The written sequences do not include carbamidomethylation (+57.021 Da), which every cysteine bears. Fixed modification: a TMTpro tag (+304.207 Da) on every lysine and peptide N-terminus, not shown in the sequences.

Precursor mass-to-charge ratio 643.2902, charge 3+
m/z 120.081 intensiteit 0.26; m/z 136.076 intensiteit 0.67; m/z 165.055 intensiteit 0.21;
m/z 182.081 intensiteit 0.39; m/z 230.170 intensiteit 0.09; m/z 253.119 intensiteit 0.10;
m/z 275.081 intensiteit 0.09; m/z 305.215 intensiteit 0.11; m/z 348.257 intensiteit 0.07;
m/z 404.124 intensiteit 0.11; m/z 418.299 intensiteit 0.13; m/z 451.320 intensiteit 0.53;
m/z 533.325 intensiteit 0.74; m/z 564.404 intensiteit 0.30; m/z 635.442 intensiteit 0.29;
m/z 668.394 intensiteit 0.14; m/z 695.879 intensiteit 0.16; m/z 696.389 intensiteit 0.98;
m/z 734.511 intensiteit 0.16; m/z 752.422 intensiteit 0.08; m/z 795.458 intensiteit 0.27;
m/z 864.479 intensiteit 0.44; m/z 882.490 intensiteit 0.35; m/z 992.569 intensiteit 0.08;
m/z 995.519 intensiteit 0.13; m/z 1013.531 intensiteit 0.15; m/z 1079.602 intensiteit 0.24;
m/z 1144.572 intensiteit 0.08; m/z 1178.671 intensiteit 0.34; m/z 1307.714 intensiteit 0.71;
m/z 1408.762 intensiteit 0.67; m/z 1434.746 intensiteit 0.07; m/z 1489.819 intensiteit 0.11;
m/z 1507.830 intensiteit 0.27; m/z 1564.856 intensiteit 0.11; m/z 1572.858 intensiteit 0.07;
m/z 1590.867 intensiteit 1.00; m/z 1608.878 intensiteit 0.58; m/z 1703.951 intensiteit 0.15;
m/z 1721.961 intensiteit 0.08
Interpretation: LDYVSMMCNEQAY
Posterior probability: 0.99
Also possible: -
Modified residues: only the fixed ones
Share of listed intensity explained: 42%
Precursor neutral mass: 1926.849 Da
Residues the ladder does not order: C8-Q11
Peak annotations: y1 = 182.081, y2 = 253.119, b1 = 418.299, b2 = 533.325, b3 = 696.389, b4 = 795.458, b5 = 882.490, b6 = 1013.531, b7 = 1144.572, b5-18 = 864.479, b6-18 = 995.519, a3 = 668.394, int. CNE = 404.124, immonium Y = 136.076, cleaved tag = 305.215

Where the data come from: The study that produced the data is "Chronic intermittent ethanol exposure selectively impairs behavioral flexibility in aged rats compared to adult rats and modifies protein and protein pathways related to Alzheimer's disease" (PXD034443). The sample was taken from Rattus norvegicus. The sample: material: hippocampus; time: young adult (8 weeks old at start); tmt mix: ethanol gavage and water gavage rats; fraction: 1. Proteins were digested with trypsin. Instrument: Q Exactive HF.